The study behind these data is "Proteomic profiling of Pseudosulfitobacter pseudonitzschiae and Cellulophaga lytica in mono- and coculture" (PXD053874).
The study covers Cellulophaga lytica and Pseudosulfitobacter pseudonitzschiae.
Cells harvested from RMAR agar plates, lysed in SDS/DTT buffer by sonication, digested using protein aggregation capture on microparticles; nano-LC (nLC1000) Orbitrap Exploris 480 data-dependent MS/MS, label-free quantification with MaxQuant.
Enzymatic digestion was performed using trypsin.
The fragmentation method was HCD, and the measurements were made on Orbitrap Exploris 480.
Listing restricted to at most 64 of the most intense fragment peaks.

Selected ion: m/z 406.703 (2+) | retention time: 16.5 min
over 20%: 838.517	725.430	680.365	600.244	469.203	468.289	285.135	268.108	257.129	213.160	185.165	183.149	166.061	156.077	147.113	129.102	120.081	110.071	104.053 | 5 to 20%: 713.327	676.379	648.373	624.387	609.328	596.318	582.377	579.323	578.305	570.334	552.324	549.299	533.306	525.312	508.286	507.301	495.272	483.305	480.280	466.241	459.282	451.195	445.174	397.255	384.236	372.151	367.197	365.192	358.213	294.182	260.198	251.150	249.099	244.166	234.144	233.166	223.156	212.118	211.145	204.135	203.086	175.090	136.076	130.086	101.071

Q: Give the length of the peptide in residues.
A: Its length is 7 residues.

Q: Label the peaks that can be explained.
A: 156.077 y1 +H, 372.151 y3 +DT, 469.203 y4 +P, 600.244 y5 +M, 713.327 y6 +L, 213.160 b2 +VL, 451.195 y4-H2O, 185.165 a2, 445.174 int MPDT, 104.053 immonium M, 110.071 immonium H

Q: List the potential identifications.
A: {"VLMPDTH": 0.99}

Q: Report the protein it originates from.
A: Beta-Ig-H3/fasciclin (Celly_0457, F0R9H0, Cellulophaga lytica), residues 647 to 653.

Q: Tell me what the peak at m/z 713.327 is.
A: For m/z 713.327, the assignment is y6: the last 6 residues (LMPDTH), charge 1+.